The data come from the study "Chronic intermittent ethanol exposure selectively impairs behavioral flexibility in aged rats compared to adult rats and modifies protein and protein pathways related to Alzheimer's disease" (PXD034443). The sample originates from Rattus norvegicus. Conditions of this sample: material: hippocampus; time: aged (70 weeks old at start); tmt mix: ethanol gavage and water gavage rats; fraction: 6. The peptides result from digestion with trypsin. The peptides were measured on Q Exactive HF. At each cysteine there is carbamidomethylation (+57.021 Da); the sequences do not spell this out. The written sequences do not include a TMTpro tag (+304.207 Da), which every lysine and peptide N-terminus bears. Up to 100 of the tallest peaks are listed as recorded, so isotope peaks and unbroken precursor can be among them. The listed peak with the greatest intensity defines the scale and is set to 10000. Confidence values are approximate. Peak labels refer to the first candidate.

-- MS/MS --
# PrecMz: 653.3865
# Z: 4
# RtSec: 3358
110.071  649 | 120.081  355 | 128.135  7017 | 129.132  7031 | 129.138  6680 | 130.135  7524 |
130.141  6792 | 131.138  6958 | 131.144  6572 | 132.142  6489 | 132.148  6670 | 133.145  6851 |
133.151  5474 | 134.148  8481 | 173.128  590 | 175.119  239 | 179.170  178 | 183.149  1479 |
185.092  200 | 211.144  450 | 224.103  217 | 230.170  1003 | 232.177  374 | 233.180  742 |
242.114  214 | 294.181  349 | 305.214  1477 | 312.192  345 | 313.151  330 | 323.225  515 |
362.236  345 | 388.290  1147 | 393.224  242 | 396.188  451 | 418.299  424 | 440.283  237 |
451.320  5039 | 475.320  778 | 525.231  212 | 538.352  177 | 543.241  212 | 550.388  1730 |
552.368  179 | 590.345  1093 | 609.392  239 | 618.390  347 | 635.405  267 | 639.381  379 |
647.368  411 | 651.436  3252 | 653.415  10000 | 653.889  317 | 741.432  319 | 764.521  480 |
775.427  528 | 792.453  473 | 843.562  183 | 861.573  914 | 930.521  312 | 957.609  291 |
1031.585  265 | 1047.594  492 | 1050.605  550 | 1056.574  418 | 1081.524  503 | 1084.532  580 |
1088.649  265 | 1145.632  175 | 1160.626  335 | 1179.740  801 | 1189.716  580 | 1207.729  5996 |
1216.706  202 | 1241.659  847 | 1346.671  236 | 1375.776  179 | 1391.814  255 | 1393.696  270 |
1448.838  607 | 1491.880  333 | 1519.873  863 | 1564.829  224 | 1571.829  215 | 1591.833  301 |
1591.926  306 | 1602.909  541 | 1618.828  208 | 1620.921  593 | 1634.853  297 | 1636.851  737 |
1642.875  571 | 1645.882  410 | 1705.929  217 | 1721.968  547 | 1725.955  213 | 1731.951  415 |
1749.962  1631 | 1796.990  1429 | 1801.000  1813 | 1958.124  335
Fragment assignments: y1 at 451.320, y2 at 550.388, y3 at 651.436, y4 at 764.521, y5 at 861.573, b1 at 362.236, b2 at 475.320, b3 at 590.345, b4 at 647.368, b5 at 775.427, b6 at 1207.729, b8 at 1391.814, b9 at 1448.838, b10 at 1519.873, b11 at 1620.921, b12 at 1749.962, y5-H2O at 843.562, b6-H2O at 1189.716, b11-H2O at 1602.909, b12-H2O at 1731.951, a6 at 1179.740, a10 at 1491.880, a12 at 1721.968, PI-CO internal at 183.149, PS internal at 185.092, PI internal at 211.144, PSG-H2O internal at 224.103, PSG internal at 242.114, PIT-H2O internal at 294.181, PIT internal at 312.192, PSGA internal at 313.151, PSGATE internal at 543.241, GQK internal at 618.390, whole tag at 305.214, reporter at 128.135, reporter at 129.132, reporter at 129.138, reporter at 130.135, reporter at 130.141, reporter at 131.138, reporter at 131.144, reporter at 132.142, reporter at 132.148, reporter at 133.145, reporter at 133.151, reporter at 134.148
Possible identities:
1) GLN[+0.9840]GQKPSGATEPITVK - very strong
Modified residues: deamidation on N3; Monoisotopic mass: 2609.5210 Da; Precursor error: -1.6 ppm; Bond coverage: 15 of 16; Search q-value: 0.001; Protein match: ELAV-like protein 4 (Elavl4, O09032); Position in protein: 197-213; Organism: Rattus norvegicus